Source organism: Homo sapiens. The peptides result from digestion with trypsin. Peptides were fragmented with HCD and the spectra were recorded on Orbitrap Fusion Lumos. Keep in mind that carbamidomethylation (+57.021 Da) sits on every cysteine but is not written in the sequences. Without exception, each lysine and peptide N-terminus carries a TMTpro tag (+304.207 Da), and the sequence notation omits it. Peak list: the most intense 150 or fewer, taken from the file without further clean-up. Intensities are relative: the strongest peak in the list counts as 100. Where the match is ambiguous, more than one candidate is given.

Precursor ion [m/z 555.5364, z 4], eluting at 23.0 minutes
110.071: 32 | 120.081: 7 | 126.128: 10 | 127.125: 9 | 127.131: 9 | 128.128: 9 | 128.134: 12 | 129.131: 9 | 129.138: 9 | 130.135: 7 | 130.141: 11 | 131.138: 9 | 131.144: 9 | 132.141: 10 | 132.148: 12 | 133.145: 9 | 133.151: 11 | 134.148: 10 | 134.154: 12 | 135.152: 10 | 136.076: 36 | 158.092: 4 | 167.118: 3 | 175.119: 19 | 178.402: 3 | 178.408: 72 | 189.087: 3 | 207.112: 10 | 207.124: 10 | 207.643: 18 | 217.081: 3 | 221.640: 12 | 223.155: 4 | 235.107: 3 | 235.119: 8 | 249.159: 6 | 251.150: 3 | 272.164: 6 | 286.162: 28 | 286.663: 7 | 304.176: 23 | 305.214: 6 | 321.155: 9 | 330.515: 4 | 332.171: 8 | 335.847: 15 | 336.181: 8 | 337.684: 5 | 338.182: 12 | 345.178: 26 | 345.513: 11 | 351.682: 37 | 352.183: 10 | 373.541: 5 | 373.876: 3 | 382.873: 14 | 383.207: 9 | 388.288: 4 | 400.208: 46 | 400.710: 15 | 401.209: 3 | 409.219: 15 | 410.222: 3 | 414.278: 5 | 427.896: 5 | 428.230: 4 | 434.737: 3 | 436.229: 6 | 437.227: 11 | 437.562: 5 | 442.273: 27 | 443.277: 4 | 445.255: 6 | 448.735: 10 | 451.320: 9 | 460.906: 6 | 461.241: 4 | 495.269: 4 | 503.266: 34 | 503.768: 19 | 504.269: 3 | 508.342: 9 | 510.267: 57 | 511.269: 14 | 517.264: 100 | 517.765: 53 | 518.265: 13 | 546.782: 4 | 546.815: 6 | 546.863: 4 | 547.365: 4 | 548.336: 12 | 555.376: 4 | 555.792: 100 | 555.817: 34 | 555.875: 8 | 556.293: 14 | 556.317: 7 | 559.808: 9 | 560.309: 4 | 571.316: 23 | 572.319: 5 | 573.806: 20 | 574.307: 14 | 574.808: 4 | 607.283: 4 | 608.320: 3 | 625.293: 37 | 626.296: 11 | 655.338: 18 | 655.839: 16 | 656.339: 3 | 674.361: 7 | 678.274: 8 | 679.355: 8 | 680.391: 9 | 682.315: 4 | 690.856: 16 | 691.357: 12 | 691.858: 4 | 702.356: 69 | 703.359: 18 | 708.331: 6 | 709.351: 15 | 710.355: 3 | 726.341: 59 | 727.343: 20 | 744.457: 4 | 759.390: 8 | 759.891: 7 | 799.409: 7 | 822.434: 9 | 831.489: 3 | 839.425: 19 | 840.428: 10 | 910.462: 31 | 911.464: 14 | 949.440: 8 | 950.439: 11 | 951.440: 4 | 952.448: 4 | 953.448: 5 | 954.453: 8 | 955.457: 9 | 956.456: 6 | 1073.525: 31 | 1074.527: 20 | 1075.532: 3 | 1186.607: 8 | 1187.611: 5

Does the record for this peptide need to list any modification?
No, none.

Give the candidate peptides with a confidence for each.
HEMPPHIYAITDTAYR
Confidence in the match: secure
Competing matches: nothing close

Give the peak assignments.
imm(H) 110.071; reporter ion 126.128; reporter ion 127.125; reporter ion 127.131; reporter ion 128.128; reporter ion 128.134; reporter ion 129.131; reporter ion 129.138; reporter ion 130.135; reporter ion 130.141; reporter ion 131.138; reporter ion 131.144; reporter ion 132.141; reporter ion 132.148; reporter ion 133.145; reporter ion 133.151; reporter ion 134.148; reporter ion 134.154; reporter ion 135.152; imm(Y) 136.076; y1-NH3 158.092; y1 175.119; int. TD-CO 189.087; int. YA-CO 207.112; int. PH-CO 207.124; int. TD 217.081; b1++ 221.640; int. HI-CO 223.155; int. YA 235.107; int. PH 235.119; int. HI 251.150; b2++ 286.162; b2++ isotope 286.663; whole tag 305.214; y2-NH3 321.155; int. PPH 332.171; y2 338.182; b6+++ 345.178; b6+++ isotope 345.513; b3++ 351.682; b3++ isotope 352.183; b7+++ 382.873; b7+++ isotope 383.207; b4++ 400.208; b4++ isotope 400.710; b4++ 2nd isotope 401.209; y3 409.219; y3 isotope 410.222; a1 414.278; b8+++ 437.227; b8+++ isotope 437.562; b1 442.273; b1 isotope 443.277; int. PPHI 445.255; b5++ 448.735; b9+++ 460.906; b9+++ isotope 461.241; y4 510.267; int. PHIY 511.269; b6++ 517.264; b6++ isotope 517.765; b6++ 2nd isotope 518.265; b2 571.316; b2 isotope 572.319; b7++ 573.806; b7++ isotope 574.307; b7++ 2nd isotope 574.808; y5-H2O 607.283; int. PPHIY 608.320; y5 625.293; y5 isotope 626.296; b8++ 655.338; b8++ isotope 655.839; b8++ 2nd isotope 656.339; a3 674.361; int. PPHIYA 679.355; b9++ 690.856; b9++ isotope 691.357; b9++ 2nd isotope 691.858; b3 702.356; b3 isotope 703.359; y6-H2O 708.331; y6 726.341; y6 isotope 727.343; y13++ 759.390; y13++ isotope 759.891; b4 799.409; y7 839.425; y7 isotope 840.428; y8 910.462; y8 isotope 911.464; y9 1073.525; y9 isotope 1074.527; y9 2nd isotope 1075.532; y10 1186.607; y10 isotope 1187.611